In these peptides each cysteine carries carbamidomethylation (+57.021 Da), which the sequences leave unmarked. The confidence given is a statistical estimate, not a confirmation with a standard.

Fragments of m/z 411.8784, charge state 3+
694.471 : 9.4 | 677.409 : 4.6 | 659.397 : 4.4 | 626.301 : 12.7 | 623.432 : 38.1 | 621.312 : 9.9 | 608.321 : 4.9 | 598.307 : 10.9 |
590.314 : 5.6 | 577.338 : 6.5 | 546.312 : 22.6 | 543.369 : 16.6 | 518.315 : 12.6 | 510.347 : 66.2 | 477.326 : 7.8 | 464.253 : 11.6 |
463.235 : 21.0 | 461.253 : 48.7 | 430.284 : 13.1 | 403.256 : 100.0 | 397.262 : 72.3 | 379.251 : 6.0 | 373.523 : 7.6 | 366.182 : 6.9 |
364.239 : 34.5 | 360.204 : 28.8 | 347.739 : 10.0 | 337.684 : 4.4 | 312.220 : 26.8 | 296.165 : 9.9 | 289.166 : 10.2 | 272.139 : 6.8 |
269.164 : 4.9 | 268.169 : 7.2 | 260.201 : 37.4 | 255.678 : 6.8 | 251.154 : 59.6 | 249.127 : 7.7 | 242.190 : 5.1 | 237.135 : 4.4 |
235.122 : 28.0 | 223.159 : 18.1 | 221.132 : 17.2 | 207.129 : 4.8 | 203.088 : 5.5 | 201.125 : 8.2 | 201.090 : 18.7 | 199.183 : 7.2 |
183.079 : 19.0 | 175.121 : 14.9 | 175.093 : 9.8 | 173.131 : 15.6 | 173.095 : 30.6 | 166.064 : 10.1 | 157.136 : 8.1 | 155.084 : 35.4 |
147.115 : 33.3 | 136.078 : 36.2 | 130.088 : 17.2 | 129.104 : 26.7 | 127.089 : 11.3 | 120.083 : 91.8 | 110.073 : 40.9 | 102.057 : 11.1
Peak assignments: 120.083 -> imm(F); 461.253 -> y4; 110.073 -> imm(H); 136.078 -> imm(Y); 360.204 -> y3; 235.122 -> b2; 463.235 -> b4; 175.121 -> y1; 626.301 -> b5; 598.307 -> a5; 289.166 -> y2; 366.182 -> internal HID; 272.139 -> y2-NH3; 590.314 -> y5-H2O; 608.321 -> y5; 207.129 -> a2
Likeliest peptide: PHIDYFTANR [secure]
Molecular formula: C56H80N16O16; Theoretical neutral mass: 1232.5938 Da; Mass error: +15.8 ppm; Cleavages seen: 7 of 9; Organism: Brochothrix thermosphacta; Cleavage: one end was not made by the enzyme

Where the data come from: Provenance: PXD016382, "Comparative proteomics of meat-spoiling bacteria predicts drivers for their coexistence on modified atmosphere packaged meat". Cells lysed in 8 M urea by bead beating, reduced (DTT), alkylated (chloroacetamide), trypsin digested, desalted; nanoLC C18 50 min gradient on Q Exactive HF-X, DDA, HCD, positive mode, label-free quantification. Recorded for this sample: material: bacterial cells; medium: meat simulation medium; time: exponential growth phase. enzyme=trypsin. MS2 spectra: HCD, acquired on Q Exactive HF-X.